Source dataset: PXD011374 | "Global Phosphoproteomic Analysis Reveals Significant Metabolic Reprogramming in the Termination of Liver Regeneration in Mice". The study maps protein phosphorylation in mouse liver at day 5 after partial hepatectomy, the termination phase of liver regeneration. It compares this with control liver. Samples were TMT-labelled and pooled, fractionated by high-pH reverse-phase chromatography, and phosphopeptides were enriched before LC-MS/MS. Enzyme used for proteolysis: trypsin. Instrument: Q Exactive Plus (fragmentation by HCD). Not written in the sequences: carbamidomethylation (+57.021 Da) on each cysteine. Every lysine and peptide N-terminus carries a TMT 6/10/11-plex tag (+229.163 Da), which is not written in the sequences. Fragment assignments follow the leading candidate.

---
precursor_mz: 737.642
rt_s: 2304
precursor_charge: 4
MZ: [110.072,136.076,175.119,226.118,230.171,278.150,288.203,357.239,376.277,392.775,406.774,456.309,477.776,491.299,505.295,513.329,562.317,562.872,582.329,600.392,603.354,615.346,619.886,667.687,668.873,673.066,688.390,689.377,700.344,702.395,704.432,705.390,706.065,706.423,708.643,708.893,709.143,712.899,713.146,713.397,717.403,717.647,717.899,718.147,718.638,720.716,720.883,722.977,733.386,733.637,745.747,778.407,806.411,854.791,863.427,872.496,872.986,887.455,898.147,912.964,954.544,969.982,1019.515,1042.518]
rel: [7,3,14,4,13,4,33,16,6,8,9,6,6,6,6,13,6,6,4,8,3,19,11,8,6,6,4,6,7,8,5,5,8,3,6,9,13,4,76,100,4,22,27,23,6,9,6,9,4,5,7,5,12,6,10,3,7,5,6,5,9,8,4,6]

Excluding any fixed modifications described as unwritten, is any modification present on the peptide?
Yes, the peptide bears phosphorylation on S3.

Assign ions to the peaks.
175.119 y(1)
226.118 int PQ
230.171 tag ion
288.203 y(2)
357.239 b(3)-H3PO4++
406.774 b(4)-H3PO4++
456.309 b(5)-H3PO4++
505.295 b(5)++
513.329 b(6)-H3PO4++
562.317 b(6)++
615.346 y(5)
619.886 b(8)-H3PO4++
668.873 b(8)++
708.893 b(9)-NH3++
713.146 precursor-H3PO4++++
713.397 precursor-H3PO4++++ isotope
717.403 b(9)++
733.386 precursor-NH3++++
733.637 precursor-NH3++++ isotope
778.407 b(17)+++
806.411 y(14)++
863.427 y(15)++
887.455 b(20)+++
912.964 y(16)++
969.982 y(17)++
1019.515 y(18)++
1042.518 y(9)

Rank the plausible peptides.
KGS[+79.9663]VVNVNPTNTRPQSDTPEIR [99%]

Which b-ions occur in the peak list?
b5, b6, b8, b9, b17 and b20.

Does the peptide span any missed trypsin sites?
Yes, 1: after K1.